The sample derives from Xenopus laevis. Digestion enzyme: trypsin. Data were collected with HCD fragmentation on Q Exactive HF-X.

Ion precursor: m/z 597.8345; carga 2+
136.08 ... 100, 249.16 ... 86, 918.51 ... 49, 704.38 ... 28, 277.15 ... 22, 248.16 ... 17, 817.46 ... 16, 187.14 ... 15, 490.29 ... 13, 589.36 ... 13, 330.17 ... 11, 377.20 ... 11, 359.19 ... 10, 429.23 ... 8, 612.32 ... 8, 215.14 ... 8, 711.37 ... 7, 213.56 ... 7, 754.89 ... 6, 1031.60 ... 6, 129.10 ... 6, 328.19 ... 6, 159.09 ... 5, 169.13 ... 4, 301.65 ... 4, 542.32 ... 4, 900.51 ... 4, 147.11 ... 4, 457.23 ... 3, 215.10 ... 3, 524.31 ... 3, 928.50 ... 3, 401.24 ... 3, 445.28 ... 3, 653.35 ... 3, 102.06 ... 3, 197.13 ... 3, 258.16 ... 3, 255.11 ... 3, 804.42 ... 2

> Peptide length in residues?
Its length is 10 residues.

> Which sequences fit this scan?
* YLTIDVLETK [0.99]

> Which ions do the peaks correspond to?
102.06	E immonium
129.10	y1-H2O
136.08	Y immonium
147.11	y1
187.14	internal LT-CO
197.13	internal LT-H2O
215.10	internal DV
215.14	internal LT
248.16	y2
249.16	a2
277.15	b2
328.19	internal IDV
330.17	internal TID
359.19	y3-H2O
377.20	y3
429.23	internal TIDV
457.23	internal DVLE
490.29	y4
589.36	y5
704.38	y6
817.46	y7
900.51	y8-H2O
918.51	y8
1031.60	y9

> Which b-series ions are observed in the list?
b2.

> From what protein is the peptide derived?
Cystatin domain-containing protein (XELAEV_18029648mg, A0A974HHY9), residues 90 to 99; number of other genes with the same peptide: 3.

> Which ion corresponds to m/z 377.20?
Peak at m/z 377.20, assigned y3: the last 3 residues (ETK), charge 1+.